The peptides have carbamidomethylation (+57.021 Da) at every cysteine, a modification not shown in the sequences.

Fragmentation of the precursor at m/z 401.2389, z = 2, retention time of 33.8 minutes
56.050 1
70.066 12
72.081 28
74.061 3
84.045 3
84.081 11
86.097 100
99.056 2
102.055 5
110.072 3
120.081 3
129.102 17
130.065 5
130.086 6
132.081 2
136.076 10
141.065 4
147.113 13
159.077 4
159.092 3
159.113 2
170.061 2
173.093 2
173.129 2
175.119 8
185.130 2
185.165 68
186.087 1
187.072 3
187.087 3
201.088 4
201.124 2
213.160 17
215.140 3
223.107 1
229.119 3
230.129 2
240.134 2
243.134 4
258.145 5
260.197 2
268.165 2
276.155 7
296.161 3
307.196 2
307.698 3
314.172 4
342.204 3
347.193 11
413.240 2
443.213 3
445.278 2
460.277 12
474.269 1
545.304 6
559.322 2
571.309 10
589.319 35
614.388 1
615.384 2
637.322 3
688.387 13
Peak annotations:
147.113 y1+
276.155 y2+
347.193 y3+
460.277 y4+
589.319 y5+
688.387 y6+
213.160 b2+
342.204 b3+
129.102 y1-H2O+
130.086 y1-NH3+
258.145 y2-H2O+
571.309 y5-H2O+
185.165 a2+
173.093 internal AE-CO
185.130 internal LA
201.088 internal AE
201.124 internal VE-CO
215.140 internal EL-CO
229.119 internal VE
243.134 internal EL
296.161 internal ELA-H2O
314.172 internal ELA
413.240 internal VELA
443.213 internal ELAE
72.081 Imm-V
84.045 Imm-E-H2O
84.081 Imm-K-NH3
86.097 Imm-L/I
102.055 Imm-E
Proposed peptide: LVELAEK
How sure: low
Next best: LVEIAEK (low)
Mass alone cannot separate the I and L versions.
Precursor neutral mass: 800.463 Da

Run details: Derived from Methylocystis hydrogenophila. Conditions of this sample: strain: SC2; material: cells. enzyme=trypsin. Recorded on Q Exactive.